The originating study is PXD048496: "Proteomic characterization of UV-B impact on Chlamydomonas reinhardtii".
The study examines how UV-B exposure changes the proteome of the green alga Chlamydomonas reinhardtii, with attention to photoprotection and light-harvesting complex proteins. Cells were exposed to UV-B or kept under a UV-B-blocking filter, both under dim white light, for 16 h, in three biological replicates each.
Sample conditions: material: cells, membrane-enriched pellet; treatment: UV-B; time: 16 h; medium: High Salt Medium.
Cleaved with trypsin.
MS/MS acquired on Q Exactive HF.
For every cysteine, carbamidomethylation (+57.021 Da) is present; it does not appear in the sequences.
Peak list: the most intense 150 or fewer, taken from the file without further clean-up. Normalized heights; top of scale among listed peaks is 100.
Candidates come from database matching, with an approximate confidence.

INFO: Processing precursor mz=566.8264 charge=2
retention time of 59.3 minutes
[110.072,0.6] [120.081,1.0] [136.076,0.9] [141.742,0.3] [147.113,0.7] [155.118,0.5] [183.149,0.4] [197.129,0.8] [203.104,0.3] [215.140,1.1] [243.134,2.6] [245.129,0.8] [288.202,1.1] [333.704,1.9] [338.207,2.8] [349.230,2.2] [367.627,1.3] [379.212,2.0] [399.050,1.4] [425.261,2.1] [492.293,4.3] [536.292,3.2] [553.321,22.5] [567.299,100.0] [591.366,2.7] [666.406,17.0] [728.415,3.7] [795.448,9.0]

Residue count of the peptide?
10 residues.

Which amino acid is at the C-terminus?
Arginine (R).

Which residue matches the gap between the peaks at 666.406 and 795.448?
Here the gap is 129.042, a match for glutamate (E) with its residue mass of 129.043.

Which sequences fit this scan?
[Gln->pyro-Glu]-QLLELGAHIR, 99%

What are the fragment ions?
288.202	y2
425.261	y3
553.321	y5
666.406	y6
333.704	y6++
795.448	y7
338.207	b3
536.292	y5-NH3
197.129	a2
215.140	internal LE-CO
243.134	internal LE
110.072	immonium H

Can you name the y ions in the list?
y2, y3, y5, y6 and y7.